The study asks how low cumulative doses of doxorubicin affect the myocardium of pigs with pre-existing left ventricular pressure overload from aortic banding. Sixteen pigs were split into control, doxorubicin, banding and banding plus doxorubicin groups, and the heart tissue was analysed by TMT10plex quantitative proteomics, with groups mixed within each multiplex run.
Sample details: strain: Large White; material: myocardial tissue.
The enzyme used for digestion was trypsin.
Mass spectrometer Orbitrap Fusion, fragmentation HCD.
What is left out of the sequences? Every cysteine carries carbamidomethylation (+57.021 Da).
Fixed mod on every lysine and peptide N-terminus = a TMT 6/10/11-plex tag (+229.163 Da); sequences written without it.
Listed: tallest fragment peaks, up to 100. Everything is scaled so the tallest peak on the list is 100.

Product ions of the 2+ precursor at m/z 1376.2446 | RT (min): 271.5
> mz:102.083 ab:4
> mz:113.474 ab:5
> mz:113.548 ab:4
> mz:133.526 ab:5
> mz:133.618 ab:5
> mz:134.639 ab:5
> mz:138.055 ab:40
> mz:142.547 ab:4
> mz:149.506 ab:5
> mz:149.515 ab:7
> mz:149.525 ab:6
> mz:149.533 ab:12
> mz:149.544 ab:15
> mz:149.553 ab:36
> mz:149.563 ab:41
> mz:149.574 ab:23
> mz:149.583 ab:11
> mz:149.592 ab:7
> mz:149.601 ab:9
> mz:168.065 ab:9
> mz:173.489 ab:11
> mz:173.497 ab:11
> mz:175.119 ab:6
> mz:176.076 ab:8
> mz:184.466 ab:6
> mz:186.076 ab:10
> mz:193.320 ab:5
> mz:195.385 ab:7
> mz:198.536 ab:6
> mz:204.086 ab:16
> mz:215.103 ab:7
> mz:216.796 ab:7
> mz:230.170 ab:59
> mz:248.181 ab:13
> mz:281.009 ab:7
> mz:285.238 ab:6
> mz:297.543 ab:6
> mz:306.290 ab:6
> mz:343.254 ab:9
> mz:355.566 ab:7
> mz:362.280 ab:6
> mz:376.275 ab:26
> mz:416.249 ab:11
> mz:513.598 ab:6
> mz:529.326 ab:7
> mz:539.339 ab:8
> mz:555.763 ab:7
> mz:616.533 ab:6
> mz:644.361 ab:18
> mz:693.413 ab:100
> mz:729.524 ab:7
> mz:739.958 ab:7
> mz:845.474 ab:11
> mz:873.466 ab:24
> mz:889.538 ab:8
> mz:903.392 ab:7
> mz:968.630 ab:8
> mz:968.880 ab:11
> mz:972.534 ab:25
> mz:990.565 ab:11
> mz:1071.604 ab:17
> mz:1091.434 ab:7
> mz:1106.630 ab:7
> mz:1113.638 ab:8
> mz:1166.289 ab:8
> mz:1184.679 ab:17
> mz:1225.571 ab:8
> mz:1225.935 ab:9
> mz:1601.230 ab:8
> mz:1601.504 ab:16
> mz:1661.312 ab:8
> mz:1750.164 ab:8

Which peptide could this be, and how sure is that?
#1 WLDTQVVLAMPYDTPVPGYK [99%]

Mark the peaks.
| m/z | ion |
|---|---|
| 376.275 | y1 |
| 539.339 | y2 |
| 693.413 | y4 |
| 889.538 | y6 |
| 416.249 | b1 |
| 644.361 | b3 |
| 873.466 | b5 |
| 972.534 | b6 |
| 1071.604 | b7 |
| 1184.679 | b8 |
| 845.474 | a5 |
| 230.170 | cleaved tag |

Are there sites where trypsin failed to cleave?
There are none.